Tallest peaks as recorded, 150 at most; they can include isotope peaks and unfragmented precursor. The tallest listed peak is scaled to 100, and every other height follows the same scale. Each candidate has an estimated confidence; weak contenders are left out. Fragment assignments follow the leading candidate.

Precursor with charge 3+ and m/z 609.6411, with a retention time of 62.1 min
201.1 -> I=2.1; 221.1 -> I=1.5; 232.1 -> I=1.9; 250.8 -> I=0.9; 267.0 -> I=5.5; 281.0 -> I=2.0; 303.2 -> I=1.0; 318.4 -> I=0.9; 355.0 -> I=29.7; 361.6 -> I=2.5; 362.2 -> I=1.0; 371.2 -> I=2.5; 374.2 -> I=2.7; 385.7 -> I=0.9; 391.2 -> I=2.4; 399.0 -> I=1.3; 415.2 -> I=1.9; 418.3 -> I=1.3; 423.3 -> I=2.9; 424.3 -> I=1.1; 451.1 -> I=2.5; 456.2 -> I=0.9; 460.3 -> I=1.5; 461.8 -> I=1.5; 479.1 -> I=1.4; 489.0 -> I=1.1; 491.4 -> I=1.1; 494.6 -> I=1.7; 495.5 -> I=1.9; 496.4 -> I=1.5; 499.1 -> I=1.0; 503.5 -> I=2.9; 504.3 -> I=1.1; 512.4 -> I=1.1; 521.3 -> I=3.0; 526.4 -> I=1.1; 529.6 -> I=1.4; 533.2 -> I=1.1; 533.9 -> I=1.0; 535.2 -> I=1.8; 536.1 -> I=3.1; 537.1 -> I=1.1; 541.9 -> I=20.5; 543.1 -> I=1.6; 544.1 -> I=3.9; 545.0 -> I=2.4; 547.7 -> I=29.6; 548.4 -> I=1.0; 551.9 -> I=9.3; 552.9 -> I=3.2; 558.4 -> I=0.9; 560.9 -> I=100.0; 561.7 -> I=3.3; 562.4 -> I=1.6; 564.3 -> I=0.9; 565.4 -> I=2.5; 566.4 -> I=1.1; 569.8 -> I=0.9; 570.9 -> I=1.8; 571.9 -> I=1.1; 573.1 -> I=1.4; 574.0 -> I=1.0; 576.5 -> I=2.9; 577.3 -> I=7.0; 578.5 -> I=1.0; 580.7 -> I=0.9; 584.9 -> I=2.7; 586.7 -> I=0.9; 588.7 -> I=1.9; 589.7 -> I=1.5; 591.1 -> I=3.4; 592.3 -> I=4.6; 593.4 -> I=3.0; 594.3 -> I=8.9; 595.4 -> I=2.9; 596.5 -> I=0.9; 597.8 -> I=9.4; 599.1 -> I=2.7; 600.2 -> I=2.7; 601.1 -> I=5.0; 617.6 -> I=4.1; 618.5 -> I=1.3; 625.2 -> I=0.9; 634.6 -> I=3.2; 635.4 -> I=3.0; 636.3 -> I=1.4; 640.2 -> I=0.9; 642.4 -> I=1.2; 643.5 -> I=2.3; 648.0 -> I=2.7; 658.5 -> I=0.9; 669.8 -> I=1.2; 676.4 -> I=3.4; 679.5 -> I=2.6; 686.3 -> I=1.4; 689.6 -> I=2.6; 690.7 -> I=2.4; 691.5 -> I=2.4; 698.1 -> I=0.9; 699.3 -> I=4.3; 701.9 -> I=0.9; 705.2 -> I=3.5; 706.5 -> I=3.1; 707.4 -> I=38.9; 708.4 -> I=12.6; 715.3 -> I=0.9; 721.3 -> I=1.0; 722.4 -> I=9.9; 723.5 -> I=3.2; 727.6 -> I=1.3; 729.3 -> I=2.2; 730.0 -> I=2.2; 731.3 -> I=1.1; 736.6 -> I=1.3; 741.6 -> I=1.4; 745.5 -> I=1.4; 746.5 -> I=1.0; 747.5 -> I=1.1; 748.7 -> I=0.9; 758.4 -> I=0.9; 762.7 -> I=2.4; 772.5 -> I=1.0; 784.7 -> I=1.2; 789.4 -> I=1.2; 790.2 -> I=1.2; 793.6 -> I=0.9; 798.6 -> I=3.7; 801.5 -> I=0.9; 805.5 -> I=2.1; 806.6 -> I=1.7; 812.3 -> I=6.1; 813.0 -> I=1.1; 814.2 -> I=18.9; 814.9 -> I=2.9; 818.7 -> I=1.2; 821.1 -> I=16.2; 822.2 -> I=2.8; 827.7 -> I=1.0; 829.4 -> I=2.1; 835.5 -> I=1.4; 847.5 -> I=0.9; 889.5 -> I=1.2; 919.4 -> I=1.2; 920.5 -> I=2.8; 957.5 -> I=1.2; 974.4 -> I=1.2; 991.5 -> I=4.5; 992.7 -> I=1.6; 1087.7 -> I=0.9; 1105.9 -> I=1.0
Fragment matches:
y4 374.2
y5 521.3
y11-H2O²⁺ 551.9
y11²⁺ 560.9
b5 594.3
b5 13C 595.4
b6 707.4
b6 13C 708.4
y7 722.4
y7 13C 723.5
y15²⁺ 821.1
Putative peptide: VSPFYIPTSISNM[Oxidation]AAGR
Estimated probability: 99%
Modifications: oxidation on M13
Formula: C81H127N21O25S
Monoisotopic mass: 1825.9033 Da
Mass error: -1.0 ppm
Explained intensity: 36%
Cleavages seen: 6 of 16
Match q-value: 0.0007
Taxon: Butyrivibrio fibrisolvens
Observed mass: 1825.901 Da
Residues the ladder does not order: V1-S2, P3-Y5, P7-I10, S11-N12, A14-R17

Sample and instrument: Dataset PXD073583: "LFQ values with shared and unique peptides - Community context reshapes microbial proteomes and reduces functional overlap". The sample: medium: YCFA medium. The protease used was trypsin. Spectra were acquired by CID fragmentation. Expect fragment mass errors of up to 0.5 m/z.